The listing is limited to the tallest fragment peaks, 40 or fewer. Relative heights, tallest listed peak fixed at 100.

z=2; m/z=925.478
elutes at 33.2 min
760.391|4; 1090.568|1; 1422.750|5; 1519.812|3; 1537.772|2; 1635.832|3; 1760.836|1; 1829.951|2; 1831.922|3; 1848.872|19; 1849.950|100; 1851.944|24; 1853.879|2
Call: VNVN(deam)GGAVALGHPLGSSGSR - 60%
Identified fragments:
760.391|4 y8; 1090.568|1 b12; 1422.750|5 y16; 1519.812|3 unknown; 1537.772|2 y17; 1635.832|3 unknown; 1760.836|1 unknown; 1829.951|2 unknown; 1831.922|3 unknown; 1848.872|19 unknown; 1849.950|100 p; 1851.944|24 unknown; 1853.879|2 unknown

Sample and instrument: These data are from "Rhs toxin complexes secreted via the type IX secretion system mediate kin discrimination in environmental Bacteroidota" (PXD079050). The material is from Chryseobacterium nematophagum. The sample: material: culture supernatant (secreted proteins); time: overnight culture; extract: TCA precipitation. Digestion of the proteins employed trypsin. Run on timsTOF HT.